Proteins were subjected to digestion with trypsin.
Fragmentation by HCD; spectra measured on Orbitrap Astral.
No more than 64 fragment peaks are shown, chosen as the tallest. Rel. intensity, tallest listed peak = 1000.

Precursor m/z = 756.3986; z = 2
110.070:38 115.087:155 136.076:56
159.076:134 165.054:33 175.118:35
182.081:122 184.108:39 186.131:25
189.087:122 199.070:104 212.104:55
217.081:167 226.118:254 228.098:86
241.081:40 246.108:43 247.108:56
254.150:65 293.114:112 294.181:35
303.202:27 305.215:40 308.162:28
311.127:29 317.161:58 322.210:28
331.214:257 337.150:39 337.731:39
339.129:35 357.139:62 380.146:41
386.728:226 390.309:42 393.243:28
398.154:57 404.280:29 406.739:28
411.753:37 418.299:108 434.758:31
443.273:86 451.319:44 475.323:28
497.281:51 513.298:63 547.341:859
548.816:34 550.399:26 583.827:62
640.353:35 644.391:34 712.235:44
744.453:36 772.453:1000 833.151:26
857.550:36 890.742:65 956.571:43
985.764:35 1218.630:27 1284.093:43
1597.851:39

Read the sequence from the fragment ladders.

The precursor ion at m/z 756.3986 carries charge 2+, so its neutral mass is 1510.783 Da.

We read the y series from the C-terminus, starting from water plus a proton (19.018):
y1 182.081: +163.063 = Y
y2 311.127: +129.046 = E
y3 398.154: +87.027 = S
Gap between the last y ion and the whole peptide (MH+): 1113.64 = a stretch that the mass alone does not identify

b ladder, read from the N-terminal end, beginning with a proton (1.007):
b1 418.299: +417.292 = L/I with the terminal +304.21
b2 547.341: +129.042 = E
b3 644.391: +97.050 = P
b4 772.453: +128.062 = Q
b6 956.571: +184.118 = tentatively A + L/I, order unknown

Between the cleavages of b 956.571 and y 398.154, by the precursor mass: 158.07 = tentatively A + S, or G + T, order unknown

These singly charged ions give only part of the sequence: (+304.21)-LEPQ{184.118}{158.07}SEY. Any L could be I.

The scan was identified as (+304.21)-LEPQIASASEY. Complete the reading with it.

The gap of 184.118 is IA, calculated 184.121.
The gap of 158.07 is SA, calculated 158.069.
Total: 1510.784 Da calculated, 1510.783 Da from the precursor.

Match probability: 99%
Matched peaks: imm(Y) = 136.076 | AS internal = 159.076 | y1 = 182.081 | SE-28 internal = 189.087 | SE-18 internal = 199.070 | SE internal = 217.081 | PQ internal = 226.118 | SAS-18 internal = 228.098 | SAS internal = 246.108 | y2-18 = 293.114 | whole tag = 305.215 | y2 = 311.127 | y3-18 = 380.146 | a1 = 390.309 | y3 = 398.154 | b1 = 418.299 | b2 = 547.341 | b3 = 644.391 | a4 = 744.453 | b4 = 772.453 | b6 = 956.571